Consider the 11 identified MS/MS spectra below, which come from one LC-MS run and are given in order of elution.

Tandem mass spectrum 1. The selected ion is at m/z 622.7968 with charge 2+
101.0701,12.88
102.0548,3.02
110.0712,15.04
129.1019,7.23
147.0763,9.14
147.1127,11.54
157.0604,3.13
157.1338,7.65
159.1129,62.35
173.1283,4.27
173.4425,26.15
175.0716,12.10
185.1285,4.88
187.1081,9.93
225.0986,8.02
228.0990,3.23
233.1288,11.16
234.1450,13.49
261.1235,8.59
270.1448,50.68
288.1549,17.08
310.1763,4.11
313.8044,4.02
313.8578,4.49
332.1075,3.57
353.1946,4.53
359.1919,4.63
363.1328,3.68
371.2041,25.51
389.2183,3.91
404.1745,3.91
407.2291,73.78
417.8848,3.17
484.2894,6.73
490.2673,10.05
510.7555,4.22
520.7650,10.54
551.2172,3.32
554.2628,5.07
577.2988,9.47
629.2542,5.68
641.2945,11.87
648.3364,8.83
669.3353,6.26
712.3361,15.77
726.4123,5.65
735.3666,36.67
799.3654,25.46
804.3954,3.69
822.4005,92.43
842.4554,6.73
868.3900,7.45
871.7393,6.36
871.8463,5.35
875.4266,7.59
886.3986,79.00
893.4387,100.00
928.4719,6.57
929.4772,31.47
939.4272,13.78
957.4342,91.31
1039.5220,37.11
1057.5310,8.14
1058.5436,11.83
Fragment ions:
147.1127	y1 +K
310.1763	y2 +Y
407.2291	y3 +P
554.2628	y4 +M[Oxidation]
641.2945	y5 +S
712.3361	y6 +A
799.3654	y7 +S
886.3986	y8 +S
957.4342	y9 +A
175.0716	b2 +SS
288.1549	b3 +I
359.1919	b4 +A
129.1019	y1-H2O
389.2183	y3-H2O
490.2673	y4-CH4SO
577.2988	y5-CH4SO
648.3364	y6-CH4SO
735.3666	y7-CH4SO
822.4005	y8-CH4SO
868.3900	y8-H2O
893.4387	y9-CH4SO
939.4272	y9-H2O
157.0604	b2-H2O
270.1448	b3-H2O
147.0763	a2
Candidate peptides:
* SSIASSASM[Oxidation]PYK (99%)
Protein match: E3 ubiquitin-protein ligase UBR5 (UBR5, O95071); Location: 621-632
Probable co-eluting peptide: SVQSDELLHSK [z=2] - b2 187.1081, y2 234.1450, y3 371.2041, y4 484.2894, y6 726.4123, y8 928.4719

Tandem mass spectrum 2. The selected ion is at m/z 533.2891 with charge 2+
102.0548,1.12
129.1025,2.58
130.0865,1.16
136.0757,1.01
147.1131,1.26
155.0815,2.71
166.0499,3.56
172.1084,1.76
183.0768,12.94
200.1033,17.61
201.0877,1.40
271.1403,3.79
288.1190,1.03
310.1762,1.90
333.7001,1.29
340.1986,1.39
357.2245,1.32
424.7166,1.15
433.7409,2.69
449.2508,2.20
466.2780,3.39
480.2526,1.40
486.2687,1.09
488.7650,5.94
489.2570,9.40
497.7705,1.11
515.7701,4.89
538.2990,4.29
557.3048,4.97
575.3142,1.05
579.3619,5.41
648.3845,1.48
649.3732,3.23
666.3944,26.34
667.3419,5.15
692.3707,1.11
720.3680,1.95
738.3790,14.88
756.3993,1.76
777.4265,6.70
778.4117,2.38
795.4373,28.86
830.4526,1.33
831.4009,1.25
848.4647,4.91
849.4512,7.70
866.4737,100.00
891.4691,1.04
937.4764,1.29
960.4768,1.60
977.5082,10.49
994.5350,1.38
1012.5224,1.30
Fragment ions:
147.1131	y1 +K
310.1762	y2 +Y
466.2780	y3 +R
579.3619	y4 +L
666.3944	y5 +S
333.7001	y5 2+
795.4373	y6 +E
866.4737	y7 +A
433.7409	y7 2+
994.5350	y8 +Q
497.7705	y8 2+
200.1033	b2 +AQ
271.1403	b3 +A
756.3993	b7
129.1025	y1-H2O
130.0865	y1-NH3
449.2508	y3-NH3
648.3845	y5-H2O
649.3732	y5-NH3
777.4265	y6-H2O
778.4117	y6-NH3
848.4647	y7-H2O
849.4512	y7-NH3
977.5082	y8-NH3
488.7650	y8-H2O 2+
489.2570	y8-NH3 2+
183.0768	b2-NH3
172.1084	a2
201.0877	int(AE)
288.1190	int(AES)
357.2245	int(SLR)
486.2687	int(ESLR)
102.0548	imm(E)
136.0757	imm(Y)
Candidate peptides:
* AQAESLRYK (99%)
Protein match: Small ribosomal subunit protein uS3 (RPS3, P23396); Location: 100-108

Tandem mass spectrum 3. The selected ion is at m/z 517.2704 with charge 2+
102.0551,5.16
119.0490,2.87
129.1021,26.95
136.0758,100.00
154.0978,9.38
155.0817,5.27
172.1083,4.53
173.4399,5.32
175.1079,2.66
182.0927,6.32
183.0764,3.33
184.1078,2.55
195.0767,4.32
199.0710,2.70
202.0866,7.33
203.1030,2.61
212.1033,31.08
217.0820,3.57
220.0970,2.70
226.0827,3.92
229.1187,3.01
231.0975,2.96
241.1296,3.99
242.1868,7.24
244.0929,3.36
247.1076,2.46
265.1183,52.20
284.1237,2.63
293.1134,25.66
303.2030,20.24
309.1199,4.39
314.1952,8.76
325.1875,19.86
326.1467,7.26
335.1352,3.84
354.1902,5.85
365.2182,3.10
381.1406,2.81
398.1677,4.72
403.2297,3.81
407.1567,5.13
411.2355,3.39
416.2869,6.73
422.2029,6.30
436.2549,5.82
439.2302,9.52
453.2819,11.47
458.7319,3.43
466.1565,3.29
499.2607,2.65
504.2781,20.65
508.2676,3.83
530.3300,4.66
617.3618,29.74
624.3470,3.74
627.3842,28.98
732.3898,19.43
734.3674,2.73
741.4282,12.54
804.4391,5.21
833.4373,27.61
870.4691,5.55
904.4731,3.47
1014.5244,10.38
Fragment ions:
175.1079	y2 +GV
303.2030	y3 +K
416.2869	y4 +L
530.3300	y5 +N
627.3842	y6 +P
314.1952	y6 2+
741.4282	y7 +N
870.4691	y8 +E
293.1134	b2 +YE
407.1567	b3 +N
458.7319	b8 2+
265.1183	a2
508.2676	parent-H2O 2+
184.1078	int(NP-CO)
212.1033	int(NP)
226.0827	int(EN-H2O)
242.1868	int(LK)
244.0929	int(EN)
325.1875	int(PNL)
326.1467	int(NPN)
439.2302	int(NPNL)
453.2819	int(PNLK)
102.0551	imm(E)
136.0758	imm(Y)
Candidate peptides:
* YENPNLKGV (99%)
Protein match: Cytoplasmic dynein 1 heavy chain 1 (DYNC1H1, Q14204); Location: 3841-3849

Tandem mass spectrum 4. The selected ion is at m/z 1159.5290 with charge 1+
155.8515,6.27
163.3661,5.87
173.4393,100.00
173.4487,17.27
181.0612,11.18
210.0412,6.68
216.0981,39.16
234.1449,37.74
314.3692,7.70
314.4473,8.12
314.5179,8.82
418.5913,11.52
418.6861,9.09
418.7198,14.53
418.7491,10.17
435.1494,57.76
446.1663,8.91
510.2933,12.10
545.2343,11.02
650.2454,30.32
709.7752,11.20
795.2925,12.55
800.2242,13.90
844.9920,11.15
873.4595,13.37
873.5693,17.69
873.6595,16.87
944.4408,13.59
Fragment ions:
234.1449	y2 +SK
510.2933	y4 +YI
944.4408	y8
216.0981	b2 +SQ
650.2454	b6
795.2925	b7-H2O
435.1494	int(FDGD)
Candidate peptides:
* SQFDGDYISK (90%)
Protein match: SUN domain-containing ossification factor (SUCO, Q9UBS9); Location: 1037-1046

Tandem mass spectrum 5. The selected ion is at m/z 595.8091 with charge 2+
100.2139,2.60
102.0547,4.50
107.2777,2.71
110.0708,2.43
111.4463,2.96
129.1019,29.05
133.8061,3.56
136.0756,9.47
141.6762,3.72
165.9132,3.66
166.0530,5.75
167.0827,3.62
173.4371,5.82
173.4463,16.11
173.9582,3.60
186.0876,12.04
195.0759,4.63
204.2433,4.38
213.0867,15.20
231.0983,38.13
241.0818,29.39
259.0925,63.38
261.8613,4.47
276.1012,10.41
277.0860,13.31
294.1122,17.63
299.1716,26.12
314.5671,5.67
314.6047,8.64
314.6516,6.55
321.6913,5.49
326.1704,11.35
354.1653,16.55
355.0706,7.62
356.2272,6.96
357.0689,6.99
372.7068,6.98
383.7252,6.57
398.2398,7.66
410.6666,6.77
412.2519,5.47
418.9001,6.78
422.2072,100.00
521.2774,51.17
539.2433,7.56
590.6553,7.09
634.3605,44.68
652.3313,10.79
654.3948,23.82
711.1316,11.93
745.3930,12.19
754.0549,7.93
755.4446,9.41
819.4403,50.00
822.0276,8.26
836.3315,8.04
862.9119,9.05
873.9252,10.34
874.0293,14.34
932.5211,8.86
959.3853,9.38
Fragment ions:
166.0530	y1 +M[Oxidation]
294.1122	y2 +Q
422.2072	y3 +K
521.2774	y4 +V
634.3605	y5 +L
819.4403	y7 +GQ
932.5211	y8 +I
259.0925	b2 +EE
276.1012	y2-H2O
277.0860	y2-NH3
745.3930	y6-NH3
755.4446	y7-CH4SO
241.0818	b2-H2O
354.1653	b3-H2O
539.2433	b5-H2O
652.3313	b6-H2O
102.0547	a1
231.0983	a2
186.0876	int(GQ)
299.1716	int(IGQ)
356.2272	int(VKQ)
398.2398	int(GQLV)
Candidate peptides:
* EEIGQLVKQM[Oxidation] (99%)
Protein match: Uroporphyrinogen decarboxylase (UROD, P06132); Location: 315-324

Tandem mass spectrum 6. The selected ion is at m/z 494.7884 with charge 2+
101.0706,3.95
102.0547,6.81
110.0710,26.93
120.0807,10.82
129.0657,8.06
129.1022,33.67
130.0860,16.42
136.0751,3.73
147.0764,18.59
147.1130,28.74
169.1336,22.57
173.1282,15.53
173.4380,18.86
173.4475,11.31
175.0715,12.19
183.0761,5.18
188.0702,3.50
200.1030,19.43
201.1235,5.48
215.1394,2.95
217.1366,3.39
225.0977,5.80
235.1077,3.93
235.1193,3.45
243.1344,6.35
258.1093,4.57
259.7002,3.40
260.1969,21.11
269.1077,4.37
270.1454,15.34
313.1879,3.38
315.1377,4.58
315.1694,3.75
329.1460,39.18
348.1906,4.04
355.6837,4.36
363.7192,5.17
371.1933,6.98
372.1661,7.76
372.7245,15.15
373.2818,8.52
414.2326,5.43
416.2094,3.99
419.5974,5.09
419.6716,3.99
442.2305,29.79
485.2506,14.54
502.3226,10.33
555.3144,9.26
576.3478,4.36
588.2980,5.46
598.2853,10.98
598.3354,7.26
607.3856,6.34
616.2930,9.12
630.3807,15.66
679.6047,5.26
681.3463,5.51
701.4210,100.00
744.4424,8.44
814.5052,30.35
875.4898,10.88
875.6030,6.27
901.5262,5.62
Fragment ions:
147.1130	y1 +K
260.1969	y2 +L
373.2818	y3 +I
502.3226	y4 +E
630.3807	y5 +Q
701.4210	y6 +A
814.5052	y7 +I
901.5262	y8 +S
175.0715	b2 +SS
616.2930	b6
129.1022	y1-H2O
130.0860	y1-NH3
270.1454	b3-H2O
598.2853	b6-H2O
147.0764	a2
588.2980	a6
313.1879	int(IAQ)
329.1460	int(AQE)
371.1933	int(QEI)
442.2305	int(IAQE)
101.0706	imm(Q)
102.0547	imm(E)
Candidate peptides:
* SSIAQEILK (99%)
Protein match: Rap guanine nucleotide exchange factor 5 (RAPGEF5, Q92565); Location: 262-270

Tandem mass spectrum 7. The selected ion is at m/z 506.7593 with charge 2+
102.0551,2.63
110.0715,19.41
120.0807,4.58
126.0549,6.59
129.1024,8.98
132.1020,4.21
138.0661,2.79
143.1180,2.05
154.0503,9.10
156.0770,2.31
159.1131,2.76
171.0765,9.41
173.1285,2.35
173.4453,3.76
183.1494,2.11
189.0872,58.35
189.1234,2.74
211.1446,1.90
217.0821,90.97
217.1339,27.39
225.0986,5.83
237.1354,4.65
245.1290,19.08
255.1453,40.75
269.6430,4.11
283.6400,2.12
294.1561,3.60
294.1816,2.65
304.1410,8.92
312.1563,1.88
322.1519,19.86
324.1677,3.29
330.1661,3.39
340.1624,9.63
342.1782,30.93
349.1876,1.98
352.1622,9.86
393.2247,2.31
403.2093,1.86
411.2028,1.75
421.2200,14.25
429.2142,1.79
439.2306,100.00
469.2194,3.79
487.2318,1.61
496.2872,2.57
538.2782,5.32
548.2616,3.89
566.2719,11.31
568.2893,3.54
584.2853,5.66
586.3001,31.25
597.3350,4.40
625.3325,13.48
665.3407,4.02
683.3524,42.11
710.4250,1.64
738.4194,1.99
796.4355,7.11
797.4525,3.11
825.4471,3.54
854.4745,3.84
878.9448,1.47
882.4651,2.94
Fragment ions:
255.1453	y2 +HV
342.1782	y3 +S
439.2306	y4 +P
586.3001	y5 +F
683.3524	y6 +P
796.4355	y7 +L
217.0821	b2 +SE
330.1661	b3 +L
237.1354	y2-H2O
324.1677	y3-H2O
421.2200	y4-H2O
568.2893	y5-H2O
665.3407	y6-H2O
312.1563	b3-H2O
189.0872	a2
183.1494	int(LP-CO)
211.1446	int(LP)
217.1339	int(PF-CO)
225.0986	int(SH)
245.1290	int(PF)
304.1410	int(PSH-H2O)
322.1519	int(PSH)
429.2142	int(PFPS)
469.2194	int(FPSH)
566.2719	int(PFPSH)
102.0551	imm(E)
110.0715	imm(H)
120.0807	imm(F)
Candidate peptides:
* SELPFPSHV (99%)
Protein match: PHD and RING finger domain-containing protein 1 (PHRF1, Q9P1Y6); Location: 1451-1459
Probable co-eluting peptide: RLPEEISGL [z=2] - y1 132.1020, y2 189.1234, b4 496.2872, b5 625.3325, b6 738.4194, b7 825.4471, b8 882.4651

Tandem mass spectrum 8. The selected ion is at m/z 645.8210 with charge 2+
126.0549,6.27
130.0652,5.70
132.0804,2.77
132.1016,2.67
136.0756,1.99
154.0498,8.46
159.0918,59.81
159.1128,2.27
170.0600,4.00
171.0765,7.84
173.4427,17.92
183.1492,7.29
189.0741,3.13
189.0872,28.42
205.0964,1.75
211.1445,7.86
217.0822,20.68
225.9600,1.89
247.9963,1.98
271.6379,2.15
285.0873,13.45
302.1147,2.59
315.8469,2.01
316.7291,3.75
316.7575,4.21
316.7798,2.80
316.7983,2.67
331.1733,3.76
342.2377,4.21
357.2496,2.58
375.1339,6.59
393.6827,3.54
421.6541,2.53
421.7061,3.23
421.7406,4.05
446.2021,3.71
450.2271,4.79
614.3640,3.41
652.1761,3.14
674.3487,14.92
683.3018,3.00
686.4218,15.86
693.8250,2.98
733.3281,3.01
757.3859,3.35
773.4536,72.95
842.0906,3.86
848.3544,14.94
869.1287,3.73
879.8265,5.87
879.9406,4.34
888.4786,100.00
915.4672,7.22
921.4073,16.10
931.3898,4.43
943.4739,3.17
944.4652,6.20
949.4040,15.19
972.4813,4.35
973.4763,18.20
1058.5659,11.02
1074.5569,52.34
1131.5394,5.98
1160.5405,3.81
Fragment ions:
132.1016	y1 +I
342.2377	y3 +PI
686.4218	y6 +SRT
773.4536	y7 +S
888.4786	y8 +D
1074.5569	y9 +W
217.0822	b2 +SE
848.3544	b7
949.4040	b8 +T
931.3898	b8-H2O
189.0872	a2
921.4073	a8
183.1492	int(PI-CO)
211.1445	int(PI)
302.1147	int(WD)
331.1733	int(SSR)
446.2021	int(DSSR)
159.0918	imm(W)
Candidate peptides:
* SEWDSSRTPII (99%)
Protein match: Golgin subfamily B member 1 (GOLGB1, Q14789); Location: 3184-3194

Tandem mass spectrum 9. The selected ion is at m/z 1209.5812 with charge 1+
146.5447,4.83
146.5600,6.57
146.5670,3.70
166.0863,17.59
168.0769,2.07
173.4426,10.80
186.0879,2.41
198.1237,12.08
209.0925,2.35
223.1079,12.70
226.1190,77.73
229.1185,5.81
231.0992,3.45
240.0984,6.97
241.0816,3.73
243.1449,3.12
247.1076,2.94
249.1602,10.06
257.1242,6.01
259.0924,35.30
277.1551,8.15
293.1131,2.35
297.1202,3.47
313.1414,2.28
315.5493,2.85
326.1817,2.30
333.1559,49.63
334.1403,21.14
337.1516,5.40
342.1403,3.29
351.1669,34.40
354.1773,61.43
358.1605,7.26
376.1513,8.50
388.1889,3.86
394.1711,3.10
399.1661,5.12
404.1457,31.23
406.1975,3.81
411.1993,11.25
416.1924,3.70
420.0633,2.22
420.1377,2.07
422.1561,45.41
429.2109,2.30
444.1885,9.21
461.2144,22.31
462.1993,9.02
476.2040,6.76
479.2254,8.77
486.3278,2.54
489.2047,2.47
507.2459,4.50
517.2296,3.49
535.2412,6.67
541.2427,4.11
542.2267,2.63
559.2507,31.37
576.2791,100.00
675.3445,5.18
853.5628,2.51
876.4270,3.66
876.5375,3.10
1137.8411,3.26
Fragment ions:
166.0863	y1 +F
223.1079	y2 +G
351.1669	y3 +Q
479.2254	y4 +Q
576.2791	y5 +P
675.3445	y6 +V
259.0924	b2 +EE
422.1561	b3 +Y
535.2412	b4 +L
333.1559	y3-H2O
461.2144	y4-H2O
559.2507	y5-NH3
231.0992	a2
507.2459	a4
354.1773	int(PQQ)
388.1889	int(EYL-H2O)
406.1975	int(EYL)
411.1993	int(PQQG)
Candidate peptides:
* EEYLVPQQGF (99%)
Protein match: Receptor tyrosine-protein kinase erbB-2 (ERBB2, P04626); Location: 1021-1030

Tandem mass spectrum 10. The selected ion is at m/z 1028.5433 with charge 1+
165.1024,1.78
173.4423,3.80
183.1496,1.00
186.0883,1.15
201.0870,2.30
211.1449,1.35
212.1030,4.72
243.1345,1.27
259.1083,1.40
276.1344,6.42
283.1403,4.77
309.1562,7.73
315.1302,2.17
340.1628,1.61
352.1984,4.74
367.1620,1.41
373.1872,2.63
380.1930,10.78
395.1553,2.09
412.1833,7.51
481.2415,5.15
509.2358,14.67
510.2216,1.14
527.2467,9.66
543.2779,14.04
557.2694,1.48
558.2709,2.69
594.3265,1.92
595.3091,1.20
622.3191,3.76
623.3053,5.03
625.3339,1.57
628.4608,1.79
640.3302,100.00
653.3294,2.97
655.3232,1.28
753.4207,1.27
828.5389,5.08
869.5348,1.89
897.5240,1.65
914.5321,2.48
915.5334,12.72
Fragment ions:
276.1344	y2 +AW
527.2467	b6
640.3302	b7 +L
753.4207	b8 +I
509.2358	b6-H2O
622.3191	b7-H2O
Candidate peptides:
* PESAAALIAW (90%)
Protein match: tRNA wybutosine-synthesizing protein 4 (LCMT2, O60294); Location: 196-205

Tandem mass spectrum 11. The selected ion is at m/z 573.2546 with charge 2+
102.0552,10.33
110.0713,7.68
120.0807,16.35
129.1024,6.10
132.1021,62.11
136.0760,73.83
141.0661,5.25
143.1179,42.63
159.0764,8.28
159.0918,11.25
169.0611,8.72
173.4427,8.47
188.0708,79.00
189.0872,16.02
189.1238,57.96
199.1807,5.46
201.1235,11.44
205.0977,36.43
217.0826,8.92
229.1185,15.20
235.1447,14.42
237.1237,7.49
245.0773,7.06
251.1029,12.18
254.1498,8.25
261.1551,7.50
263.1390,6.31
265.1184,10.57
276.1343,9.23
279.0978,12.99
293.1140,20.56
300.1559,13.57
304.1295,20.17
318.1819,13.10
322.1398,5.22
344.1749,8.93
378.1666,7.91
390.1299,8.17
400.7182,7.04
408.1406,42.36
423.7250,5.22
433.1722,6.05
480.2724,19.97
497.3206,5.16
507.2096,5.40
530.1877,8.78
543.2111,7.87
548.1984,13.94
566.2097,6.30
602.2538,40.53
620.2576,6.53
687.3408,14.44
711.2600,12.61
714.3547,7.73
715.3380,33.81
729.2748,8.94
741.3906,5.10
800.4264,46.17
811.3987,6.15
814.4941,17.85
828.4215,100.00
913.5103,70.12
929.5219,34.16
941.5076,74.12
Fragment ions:
132.1021	y1 +L
189.1238	y2 +G
159.0764	b2 +GT
322.1398	b3 +Y
566.2097	b5 +ED
729.2748	b6 +Y
300.1559	y3-H2O
141.0661	b2-H2O
304.1295	b3-H2O
433.1722	b4-H2O
548.1984	b5-H2O
711.2600	b6-H2O
378.1666	int(DYV)
390.1299	int(YED-H2O)
408.1406	int(YED)
507.2096	int(EDYV)
102.0552	imm(E)
136.0760	imm(Y)
Candidate peptides:
* GTYEDYVEGL (99%)
Protein match: Myosin light polypeptide 6 (MYL6, P60660); Location: 84-93
Probable co-eluting peptide: SEDNRILLW [z=2] - y1 205.0977, b2 217.0826, y2 318.1819, b5 602.2538, b6 715.3380, y6 814.4941, b7 828.4215, y7 929.5219, b8 941.5076

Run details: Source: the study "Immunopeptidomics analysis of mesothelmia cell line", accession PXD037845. Sample organism: Homo sapiens. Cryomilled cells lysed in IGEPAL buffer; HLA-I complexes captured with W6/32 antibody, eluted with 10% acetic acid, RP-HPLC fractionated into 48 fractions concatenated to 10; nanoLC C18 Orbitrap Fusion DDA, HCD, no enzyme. The workflow contained no protease digestion step. Acquired on Orbitrap Fusion.